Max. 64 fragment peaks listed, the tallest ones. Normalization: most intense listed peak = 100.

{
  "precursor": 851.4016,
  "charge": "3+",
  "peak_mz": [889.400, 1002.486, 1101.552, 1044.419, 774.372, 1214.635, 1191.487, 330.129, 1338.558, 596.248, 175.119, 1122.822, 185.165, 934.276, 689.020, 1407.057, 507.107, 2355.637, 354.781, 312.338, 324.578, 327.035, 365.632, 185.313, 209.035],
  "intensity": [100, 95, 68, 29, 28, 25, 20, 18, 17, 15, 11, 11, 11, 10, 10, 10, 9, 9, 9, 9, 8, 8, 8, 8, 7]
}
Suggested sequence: TADDPNSAGSQFFIVLDDNEQIR (90%)
Formula: C109H166N30O41 | Explained intensity: 71% | Backbone bonds with an ion: 8 of 22 | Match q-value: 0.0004 | Source protein: dolichyl-phosphooligosaccharide-protein glycotransferase (NVIE_025270, A0A060HUN4) | Protein's organism: Nitrososphaera viennensis | Residues the ladder does not order: T1-Q11, D18-I22
Matched peaks: 175.119 y1; 774.372 y6; 889.400 y7; 1002.486 y8; 1044.419 b11; 1101.552 y9; 1191.487 b12; 1214.635 y10; 1338.558 b13

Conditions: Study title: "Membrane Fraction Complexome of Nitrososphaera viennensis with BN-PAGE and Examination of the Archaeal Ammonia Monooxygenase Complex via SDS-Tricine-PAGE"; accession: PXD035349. Species of origin: Nitrososphaera viennensis EN76. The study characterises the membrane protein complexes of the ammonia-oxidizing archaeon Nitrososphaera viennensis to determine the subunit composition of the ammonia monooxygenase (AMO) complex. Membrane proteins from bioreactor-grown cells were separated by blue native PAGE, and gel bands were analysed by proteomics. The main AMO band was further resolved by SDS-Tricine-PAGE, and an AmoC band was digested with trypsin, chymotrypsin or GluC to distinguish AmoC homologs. Experimental condition: strain: EN76; material: membrane fraction; medium: freshwater medium with ammonium chloride and pyruvate; setting: continuous bioreactor culture; extract: n-dodecyl-beta-D-maltoside solubilised membrane proteins, gel bands. Cleavage enzyme: trypsin. Instrument = Q Exactive HF. The software merged each recognised isotope cluster into one peak at charge 1.